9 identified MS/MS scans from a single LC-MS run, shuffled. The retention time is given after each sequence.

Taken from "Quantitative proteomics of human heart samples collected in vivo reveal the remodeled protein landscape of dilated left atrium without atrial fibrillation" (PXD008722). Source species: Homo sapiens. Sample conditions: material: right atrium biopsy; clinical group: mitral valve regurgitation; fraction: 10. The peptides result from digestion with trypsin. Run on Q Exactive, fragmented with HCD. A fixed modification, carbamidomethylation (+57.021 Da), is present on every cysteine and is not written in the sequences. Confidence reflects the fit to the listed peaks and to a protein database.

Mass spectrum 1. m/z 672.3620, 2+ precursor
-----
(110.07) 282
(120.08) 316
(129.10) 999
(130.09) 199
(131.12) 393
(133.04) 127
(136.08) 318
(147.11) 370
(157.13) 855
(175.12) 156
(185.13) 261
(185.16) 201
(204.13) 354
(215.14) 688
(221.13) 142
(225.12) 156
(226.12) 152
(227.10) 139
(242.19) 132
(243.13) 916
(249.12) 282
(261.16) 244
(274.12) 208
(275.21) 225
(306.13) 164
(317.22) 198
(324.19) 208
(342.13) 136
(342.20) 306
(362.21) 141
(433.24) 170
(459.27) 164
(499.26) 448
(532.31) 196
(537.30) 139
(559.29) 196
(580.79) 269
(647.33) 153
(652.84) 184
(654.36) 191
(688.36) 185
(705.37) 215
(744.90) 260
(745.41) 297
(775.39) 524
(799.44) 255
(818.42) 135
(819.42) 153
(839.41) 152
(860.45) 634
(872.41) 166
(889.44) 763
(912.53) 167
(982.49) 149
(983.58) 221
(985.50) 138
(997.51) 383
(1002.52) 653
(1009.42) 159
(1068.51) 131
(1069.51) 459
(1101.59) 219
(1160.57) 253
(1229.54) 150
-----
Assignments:
| m/z | ion |
|---|---|
| 129.10 | y1-H2O |
| 243.13 | b2 |
| 889.44 | y9 |
| 215.14 | a2 |
| 1002.52 | y10 |
| 775.39 | y8 |
| 147.11 | y1 |
| 342.20 | b3 |
| 261.16 | y2 |
| 1101.59 | y11 |
| 324.19 | b3-H2O |
| 130.09 | y1-NH3 |
| 532.31 | y5 |
| 872.41 | y9-NH3 |
| 225.12 | b2-H2O |
| 647.33 | y6 |
| 985.50 | y10-NH3 |
Peptide: ELVLNGADTAVNK
Chance of being right: 99%
RT (min): 31.0

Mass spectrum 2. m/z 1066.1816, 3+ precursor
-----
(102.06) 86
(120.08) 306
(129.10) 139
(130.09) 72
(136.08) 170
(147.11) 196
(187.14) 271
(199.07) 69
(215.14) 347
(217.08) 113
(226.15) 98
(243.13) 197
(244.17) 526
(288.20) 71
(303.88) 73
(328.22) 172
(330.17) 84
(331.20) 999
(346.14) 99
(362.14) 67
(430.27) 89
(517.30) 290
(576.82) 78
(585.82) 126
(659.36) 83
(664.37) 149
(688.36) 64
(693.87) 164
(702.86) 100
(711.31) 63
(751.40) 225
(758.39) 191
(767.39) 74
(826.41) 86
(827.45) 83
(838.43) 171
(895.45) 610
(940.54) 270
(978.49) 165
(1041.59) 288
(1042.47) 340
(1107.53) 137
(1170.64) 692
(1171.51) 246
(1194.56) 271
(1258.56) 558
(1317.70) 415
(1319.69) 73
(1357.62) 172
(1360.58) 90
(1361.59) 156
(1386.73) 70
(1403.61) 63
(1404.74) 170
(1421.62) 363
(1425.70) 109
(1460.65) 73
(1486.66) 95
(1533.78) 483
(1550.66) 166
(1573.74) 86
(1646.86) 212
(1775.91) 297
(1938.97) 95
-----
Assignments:
| m/z | ion |
|---|---|
| 331.20 | y3 |
| 1170.64 | b10 |
| 895.45 | y9 |
| 1258.56 | y12 |
| 244.17 | y2 |
| 1533.78 | b13 |
| 1317.70 | b11 |
| 1421.62 | y13 |
| 215.14 | b2 |
| 120.08 | imm. F |
| 1775.91 | b15 |
| 517.30 | y5 |
| 1041.59 | b9 |
| 1194.56 | y12-CH4SO |
| 187.14 | a2 |
| 940.54 | b8 |
| 751.40 | y7 |
| 1646.86 | b14 |
| 243.13 | int EL |
| 147.11 | y1 |
| 758.39 | b13-H2O^2 |
| 328.22 | b3 |
| 1357.62 | y13-CH4SO |
| 838.43 | y8 |
| 136.08 | imm. Y |
| 1404.74 | b12 |
| 1550.66 | y14 |
| 978.49 | y10-CH4SO |
| 693.87 | b12-H2O^2 |
| 664.37 | y6 |
| 129.10 | y1-H2O |
| 1107.53 | y11-CH4SO |
| 585.82 | b10^2 |
| 217.08 | int SE |
| 702.86 | b12^2 |
| 226.15 | y2-H2O |
| 1938.97 | b16 |
| 1486.66 | y14-CH4SO |
| 430.27 | y4 |
| 102.06 | imm. E |
| 330.17 | int DLT |
| 659.36 | b11^2 |
| 576.82 | b10-H2O^2 |
| 767.39 | b13^2 |
| 130.09 | y1-NH3 |
| 1386.73 | b12-H2O |
| 199.07 | int SE-H2O |
| 1403.61 | y13-H2O |
Peptide: TLLIDRDLTEFSELEYSEM[+15.9949]GSSFSVSPK
Chance of being right: 99%
RT (min): 55.2

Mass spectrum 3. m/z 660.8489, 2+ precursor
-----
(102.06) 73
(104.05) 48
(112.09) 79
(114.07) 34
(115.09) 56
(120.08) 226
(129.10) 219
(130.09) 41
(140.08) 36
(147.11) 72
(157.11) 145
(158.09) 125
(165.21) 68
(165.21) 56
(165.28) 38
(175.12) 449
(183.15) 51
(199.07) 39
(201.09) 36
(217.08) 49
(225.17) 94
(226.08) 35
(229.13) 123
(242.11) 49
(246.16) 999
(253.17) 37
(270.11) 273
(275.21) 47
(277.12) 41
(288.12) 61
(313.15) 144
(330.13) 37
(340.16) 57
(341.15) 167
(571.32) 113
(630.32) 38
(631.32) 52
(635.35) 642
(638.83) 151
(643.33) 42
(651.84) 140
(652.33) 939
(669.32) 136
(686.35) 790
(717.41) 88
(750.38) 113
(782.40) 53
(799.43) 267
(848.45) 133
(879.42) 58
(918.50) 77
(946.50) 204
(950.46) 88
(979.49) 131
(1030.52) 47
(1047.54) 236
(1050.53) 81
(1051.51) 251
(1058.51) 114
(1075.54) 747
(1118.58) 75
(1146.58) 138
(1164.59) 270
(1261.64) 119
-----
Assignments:
| m/z | ion |
|---|---|
| 246.16 | y2 |
| 652.33 | prec-NH3^2 |
| 686.35 | b6 |
| 1075.54 | b9 |
| 635.35 | y5 |
| 175.12 | y1 |
| 1164.59 | y10 |
| 799.43 | b7 |
| 1051.51 | y9 |
| 1047.54 | a9 |
| 120.08 | imm. F |
| 946.50 | b8 |
| 157.11 | y1-H2O |
| 651.84 | prec-H2O^2 |
| 1146.58 | b10 |
| 669.32 | b6-NH3 |
| 158.09 | y1-NH3 |
| 229.13 | y2-NH3 |
| 1058.51 | b9-NH3 |
| 571.32 | b5 |
| 750.38 | y6 |
| 950.46 | y8 |
| 112.09 | imm. R-NH3 |
| 918.50 | a8 |
| 1118.58 | a10 |
| 102.06 | imm. E |
| 879.42 | y7 |
| 782.40 | b7-NH3 |
| 277.12 | int FE |
| 253.17 | b2-NH3 |
| 201.09 | int AE |
Peptide: RLTAEDLFEAR
Chance of being right: 99%
RT (min): 39.1

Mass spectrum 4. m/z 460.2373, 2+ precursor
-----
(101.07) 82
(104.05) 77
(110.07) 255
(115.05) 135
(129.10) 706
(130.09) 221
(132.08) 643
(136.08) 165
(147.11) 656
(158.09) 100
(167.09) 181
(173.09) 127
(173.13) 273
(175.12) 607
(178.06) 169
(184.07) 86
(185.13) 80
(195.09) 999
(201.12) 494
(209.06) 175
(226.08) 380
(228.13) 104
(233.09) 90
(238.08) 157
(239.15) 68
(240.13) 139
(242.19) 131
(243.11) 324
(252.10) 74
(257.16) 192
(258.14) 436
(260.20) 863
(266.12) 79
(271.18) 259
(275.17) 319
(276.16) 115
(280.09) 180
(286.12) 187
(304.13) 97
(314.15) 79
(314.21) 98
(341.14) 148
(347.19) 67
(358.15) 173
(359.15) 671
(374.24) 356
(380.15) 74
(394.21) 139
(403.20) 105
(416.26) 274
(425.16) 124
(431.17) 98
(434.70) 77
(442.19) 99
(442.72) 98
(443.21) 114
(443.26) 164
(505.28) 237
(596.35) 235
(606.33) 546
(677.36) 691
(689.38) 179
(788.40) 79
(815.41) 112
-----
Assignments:
| m/z | ion |
|---|---|
| 129.10 | y1-H2O |
| 677.36 | y6 |
| 147.11 | y1 |
| 606.33 | y5 |
| 258.14 | y2-NH3 |
| 226.08 | b2-NH3 |
| 374.24 | y3 |
| 243.11 | b2 |
| 275.17 | y2 |
| 505.28 | y4 |
| 130.09 | y1-NH3 |
| 257.16 | y2-H2O |
| 286.12 | int ATM-H2O |
| 394.21 | y7-H2O^2 |
| 403.20 | int ATMV |
| 304.13 | int ATM |
| 101.07 | imm. Q |
| 314.15 | b3 |
| 788.40 | y7-NH3 |
| 104.05 | imm. M |
Peptide: NQATMVQK
Chance of being right: 99%
RT (min): 8.2

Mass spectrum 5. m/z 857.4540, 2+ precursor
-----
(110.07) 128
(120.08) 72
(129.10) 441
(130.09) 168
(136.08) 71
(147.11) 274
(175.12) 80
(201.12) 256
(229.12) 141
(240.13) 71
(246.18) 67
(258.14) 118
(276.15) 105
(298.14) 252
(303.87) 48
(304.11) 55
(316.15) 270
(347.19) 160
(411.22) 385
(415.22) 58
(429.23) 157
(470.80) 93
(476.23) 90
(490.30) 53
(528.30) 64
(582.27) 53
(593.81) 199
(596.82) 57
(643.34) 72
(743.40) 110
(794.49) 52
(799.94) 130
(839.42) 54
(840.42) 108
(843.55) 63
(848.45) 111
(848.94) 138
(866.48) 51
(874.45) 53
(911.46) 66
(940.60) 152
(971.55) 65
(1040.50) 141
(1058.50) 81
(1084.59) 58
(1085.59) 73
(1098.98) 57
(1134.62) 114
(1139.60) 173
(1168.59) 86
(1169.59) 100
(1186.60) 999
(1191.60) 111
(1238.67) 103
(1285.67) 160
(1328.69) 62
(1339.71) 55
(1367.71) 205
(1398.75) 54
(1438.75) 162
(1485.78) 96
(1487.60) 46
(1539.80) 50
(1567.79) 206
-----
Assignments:
| m/z | ion |
|---|---|
| 1186.60 | y10 |
| 129.10 | y1-H2O |
| 411.22 | b4-H2O |
| 147.11 | y1 |
| 316.15 | b3 |
| 201.12 | a2 |
| 298.14 | b3-H2O |
| 1567.79 | b14 |
| 1367.71 | b12 |
| 593.81 | y10^2 |
| 1139.60 | b10 |
| 130.09 | y1-NH3 |
| 1438.75 | b13 |
| 1285.67 | y11 |
| 347.19 | y3 |
| 429.23 | b4 |
| 229.12 | b2 |
| 848.94 | prec-NH3^2 |
| 799.94 | y14^2 |
| 258.14 | y2-H2O |
| 848.45 | prec-H2O^2 |
| 743.40 | y13^2 |
| 276.15 | y2 |
| 1238.67 | b11 |
| 1169.59 | y10-NH3 |
| 1485.78 | y13 |
| 476.23 | y4 |
| 1168.59 | y10-H2O |
| 643.34 | y11^2 |
| 528.30 | b5 |
| 1339.71 | a12 |
| 1398.75 | y12 |
| 1539.80 | a14 |
Peptide: DISLVPTRQEVEAEK
Chance of being right: 99%
RT (min): 36.0

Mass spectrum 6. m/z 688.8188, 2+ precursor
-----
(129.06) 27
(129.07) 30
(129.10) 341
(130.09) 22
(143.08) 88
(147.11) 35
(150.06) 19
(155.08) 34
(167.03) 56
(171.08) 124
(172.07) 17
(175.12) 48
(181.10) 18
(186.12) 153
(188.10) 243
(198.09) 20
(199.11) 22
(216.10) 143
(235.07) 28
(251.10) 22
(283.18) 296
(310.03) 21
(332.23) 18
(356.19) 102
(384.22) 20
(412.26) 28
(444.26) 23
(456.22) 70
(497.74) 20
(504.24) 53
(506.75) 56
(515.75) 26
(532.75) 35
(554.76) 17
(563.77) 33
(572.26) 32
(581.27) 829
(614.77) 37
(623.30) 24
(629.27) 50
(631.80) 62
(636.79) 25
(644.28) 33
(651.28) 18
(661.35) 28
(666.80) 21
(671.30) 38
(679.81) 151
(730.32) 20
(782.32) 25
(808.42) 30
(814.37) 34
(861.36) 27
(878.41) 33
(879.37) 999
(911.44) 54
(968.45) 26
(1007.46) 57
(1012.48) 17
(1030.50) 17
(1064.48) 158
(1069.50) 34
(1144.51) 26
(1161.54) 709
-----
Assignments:
| m/z | ion |
|---|---|
| 879.37 | y7 |
| 581.27 | y10^2 |
| 1161.54 | y10 |
| 283.18 | int PGK |
| 188.10 | a2 |
| 1064.48 | y9 |
| 186.12 | int GK |
| 679.81 | prec-H2O^2 |
| 216.10 | b2 |
| 631.80 | y11^2 |
| 1007.46 | y8 |
| 504.24 | y8^2 |
| 629.27 | int PMRED |
| 532.75 | y9^2 |
| 155.08 | int PG |
| 563.77 | b10^2 |
| 572.26 | y10-H2O^2 |
| 861.36 | y7-H2O |
| 1144.51 | y10-NH3 |
| 782.32 | y6 |
| 251.10 | y2 |
| 199.11 | int TP |
| 497.74 | b9-NH3^2 |
| 730.32 | int PMREDT |
| 384.22 | int TPGK |
| 198.09 | b2-H2O |
| 150.06 | y1 |
| 651.28 | y5 |
| 181.10 | int TP-H2O |
| 554.76 | b10-H2O^2 |
Peptide: NTPGKPMREDTM
Chance of being right: 99%
RT (min): 12.6

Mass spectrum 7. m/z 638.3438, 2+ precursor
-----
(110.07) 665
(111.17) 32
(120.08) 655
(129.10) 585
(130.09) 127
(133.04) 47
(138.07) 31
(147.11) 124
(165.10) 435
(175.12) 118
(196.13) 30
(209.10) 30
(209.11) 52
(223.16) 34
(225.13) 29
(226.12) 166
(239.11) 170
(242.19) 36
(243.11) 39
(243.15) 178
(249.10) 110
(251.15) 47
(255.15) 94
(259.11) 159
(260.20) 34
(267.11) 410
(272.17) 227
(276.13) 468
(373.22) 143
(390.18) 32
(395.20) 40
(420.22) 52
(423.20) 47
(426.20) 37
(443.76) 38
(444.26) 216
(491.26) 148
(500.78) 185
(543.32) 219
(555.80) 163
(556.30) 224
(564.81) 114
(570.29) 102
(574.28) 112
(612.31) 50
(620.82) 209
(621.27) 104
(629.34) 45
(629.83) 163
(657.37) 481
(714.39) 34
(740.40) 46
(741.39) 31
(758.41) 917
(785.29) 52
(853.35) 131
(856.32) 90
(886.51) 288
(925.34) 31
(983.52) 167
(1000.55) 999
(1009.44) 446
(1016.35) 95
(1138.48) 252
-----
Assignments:
| m/z | ion |
|---|---|
| 1000.55 | y9 |
| 758.41 | y7 |
| 120.08 | imm. F |
| 657.37 | y6 |
| 276.13 | b2 |
| 886.51 | y8 |
| 272.17 | y2 |
| 556.30 | y10-NH3^2 |
| 543.32 | y5 |
| 500.78 | y9^2 |
| 243.15 | int NK |
| 983.52 | y9-NH3 |
| 555.80 | y10-H2O^2 |
| 629.83 | prec-NH3^2 |
| 259.11 | b2-NH3 |
| 373.22 | y3 |
| 175.12 | y1 |
| 564.81 | y10^2 |
| 255.15 | y2-NH3 |
| 740.40 | y7-H2O |
| 629.34 | prec-H2O^2 |
| 243.11 | int QN |
| 443.76 | y8^2 |
| 390.18 | b3 |
| 741.39 | y7-NH3 |
Peptide: FQNKTNGITPR
Chance of being right: 99%
Probable co-eluting peptide: HEGVSCDACLK, charge 2, m/z 638.28; its peaks: y1 147.11, y2 260.20, b2 267.11, y3 420.22, b4 423.20, y4 491.26, b7 785.29, y7 853.35, b8 856.32, y9 1009.44, b9 1016.35, y10 1138.48
RT (min): 12.8

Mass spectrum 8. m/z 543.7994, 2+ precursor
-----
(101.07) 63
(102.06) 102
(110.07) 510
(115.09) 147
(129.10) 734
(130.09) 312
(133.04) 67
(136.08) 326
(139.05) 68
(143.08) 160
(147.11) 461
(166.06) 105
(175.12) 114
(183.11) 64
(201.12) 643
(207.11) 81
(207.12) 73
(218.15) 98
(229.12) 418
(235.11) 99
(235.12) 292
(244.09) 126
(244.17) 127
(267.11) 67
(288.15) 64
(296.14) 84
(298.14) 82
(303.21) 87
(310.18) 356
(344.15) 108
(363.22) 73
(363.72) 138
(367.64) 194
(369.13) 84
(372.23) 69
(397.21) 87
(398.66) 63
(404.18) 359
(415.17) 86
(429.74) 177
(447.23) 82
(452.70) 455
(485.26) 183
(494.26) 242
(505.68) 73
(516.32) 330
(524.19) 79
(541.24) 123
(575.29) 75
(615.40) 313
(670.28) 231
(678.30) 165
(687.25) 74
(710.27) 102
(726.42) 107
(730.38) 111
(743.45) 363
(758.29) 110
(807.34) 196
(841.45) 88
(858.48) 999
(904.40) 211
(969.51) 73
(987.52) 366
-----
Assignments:
| m/z | ion |
|---|---|
| 858.48 | y7 |
| 129.10 | y1-H2O |
| 201.12 | a2 |
| 147.11 | y1 |
| 229.12 | b2 |
| 987.52 | y8 |
| 743.45 | y6 |
| 516.32 | y4 |
| 615.40 | y5 |
| 130.09 | y1-NH3 |
| 494.26 | y8^2 |
| 485.26 | y8-H2O^2 |
| 429.74 | y7^2 |
| 363.72 | y6-NH3^2 |
| 244.09 | int DQ |
| 344.15 | b3 |
| 726.42 | y6-NH3 |
| 102.06 | imm. E |
| 841.45 | y7-NH3 |
| 303.21 | y2 |
| 969.51 | y8-H2O |
| 372.23 | y6^2 |
| 101.07 | imm. Q |
Peptide: VEDQVNVRK
Chance of being right: 99%
RT (min): 9.7

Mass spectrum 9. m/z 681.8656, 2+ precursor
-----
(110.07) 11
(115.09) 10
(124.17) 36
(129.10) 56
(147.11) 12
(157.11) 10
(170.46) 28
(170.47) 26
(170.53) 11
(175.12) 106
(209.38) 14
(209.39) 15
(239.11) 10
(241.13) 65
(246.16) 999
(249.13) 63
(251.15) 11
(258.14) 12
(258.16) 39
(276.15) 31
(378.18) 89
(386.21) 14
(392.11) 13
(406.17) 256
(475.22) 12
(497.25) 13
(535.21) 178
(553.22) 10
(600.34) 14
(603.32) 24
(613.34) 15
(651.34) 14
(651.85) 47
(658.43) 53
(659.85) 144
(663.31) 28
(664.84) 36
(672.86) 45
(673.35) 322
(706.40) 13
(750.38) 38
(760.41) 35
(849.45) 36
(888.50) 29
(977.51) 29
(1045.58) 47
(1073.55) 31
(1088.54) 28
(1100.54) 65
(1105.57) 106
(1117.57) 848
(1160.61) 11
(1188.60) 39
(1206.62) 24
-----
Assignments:
| m/z | ion |
|---|---|
| 246.16 | y2 |
| 1117.57 | b9 |
| 673.35 | prec-NH3^2 |
| 175.12 | y1 |
| 1105.57 | y9 |
| 241.13 | b2-NH3 |
| 1100.54 | b9-NH3 |
| 672.86 | prec-H2O^2 |
| 258.16 | b2 |
| 1188.60 | b10 |
| 750.38 | y6 |
| 849.45 | y7 |
| 760.41 | b6 |
| 977.51 | y8 |
| 888.50 | b7 |
| 1088.54 | y9-NH3 |
| 603.32 | y5 |
| 613.34 | b5 |
| 386.21 | b3 |
| 497.25 | b4-NH3 |
| 475.22 | y4 |
| 157.11 | y1-H2O |
Peptide: TRQQVFKNDAR
Chance of being right: 99%
RT (min): 7.4